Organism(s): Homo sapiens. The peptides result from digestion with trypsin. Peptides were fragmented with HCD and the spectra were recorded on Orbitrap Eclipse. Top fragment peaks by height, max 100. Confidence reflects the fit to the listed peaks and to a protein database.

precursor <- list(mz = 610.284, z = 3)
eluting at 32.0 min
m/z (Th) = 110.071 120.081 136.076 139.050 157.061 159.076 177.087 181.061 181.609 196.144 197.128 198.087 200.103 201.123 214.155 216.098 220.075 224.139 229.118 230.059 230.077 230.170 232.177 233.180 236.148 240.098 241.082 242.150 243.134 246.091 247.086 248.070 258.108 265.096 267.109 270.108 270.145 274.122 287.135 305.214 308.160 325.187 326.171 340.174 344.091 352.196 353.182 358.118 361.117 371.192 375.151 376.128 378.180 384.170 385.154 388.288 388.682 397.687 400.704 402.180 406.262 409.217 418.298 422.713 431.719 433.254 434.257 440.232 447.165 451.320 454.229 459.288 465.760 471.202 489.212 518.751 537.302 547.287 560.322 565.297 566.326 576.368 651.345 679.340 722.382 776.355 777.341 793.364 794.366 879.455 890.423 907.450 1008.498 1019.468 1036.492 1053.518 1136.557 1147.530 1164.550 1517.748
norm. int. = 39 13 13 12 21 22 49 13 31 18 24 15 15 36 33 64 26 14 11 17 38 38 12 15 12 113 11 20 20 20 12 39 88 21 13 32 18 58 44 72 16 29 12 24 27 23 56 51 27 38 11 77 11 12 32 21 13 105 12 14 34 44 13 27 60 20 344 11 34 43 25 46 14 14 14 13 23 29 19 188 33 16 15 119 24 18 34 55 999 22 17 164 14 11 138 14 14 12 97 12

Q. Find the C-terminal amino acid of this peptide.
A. S = serine.

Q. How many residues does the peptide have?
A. Peptide length = 13 residues.

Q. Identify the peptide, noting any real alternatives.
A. [TMTpro]-EMNDIEQIC[Carbamidomethyl]SQAS - secure

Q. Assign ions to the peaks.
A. 159.08 -> y2-H2O | 177.09 -> y2 | 198.09 -> internal-SQ-H2O | 200.10 -> internal-QA | 201.12 -> internal-DI-CO | 214.16 -> internal-QI-CO | 216.10 -> internal-SQ | 220.08 -> internal-C[Carbamidomethyl]S-CO | 229.12 -> internal-DI | 230.06 -> internal-C[Carbamidomethyl]S-H2O | 230.08 -> internal-ND | 240.10 -> internal-EQ-H2O | 242.15 -> internal-QI | 243.13 -> internal-IE | 246.09 -> internal-MN | 248.07 -> internal-C[Carbamidomethyl]S | 258.11 -> internal-EQ | 274.12 -> internal-IC[Carbamidomethyl] | 287.14 -> y3-H2O | 305.21 -> tag ion | 353.18 -> internal-IEQ-H2O | 358.12 -> internal-C[Carbamidomethyl]SQ-H2O | 361.12 -> internal-MND | 371.19 -> internal-IEQ | 375.15 -> y4-NH3 | 376.13 -> internal-C[Carbamidomethyl]SQ | 384.17 -> y10 3+ | 402.18 -> internal-QIC[Carbamidomethyl] | 406.26 -> a1 | 434.26 -> b1 | 447.17 -> internal-C[Carbamidomethyl]SQA | 489.21 -> internal-QIC[Carbamidomethyl]S | 537.30 -> a2 | 547.29 -> b2-H2O | 565.30 -> b2 | 651.35 -> a3 | 679.34 -> b3 | 776.36 -> b4-H2O | 777.34 -> b4-NH3 | 794.37 -> b4 | 879.46 -> a5 | 890.42 -> b5-NH3 | 907.45 -> b5 | 1008.50 -> a6 | 1019.47 -> b6-NH3 | 1036.49 -> b6 | 1136.56 -> a7 | 1147.53 -> b7-NH3 | 1164.55 -> b7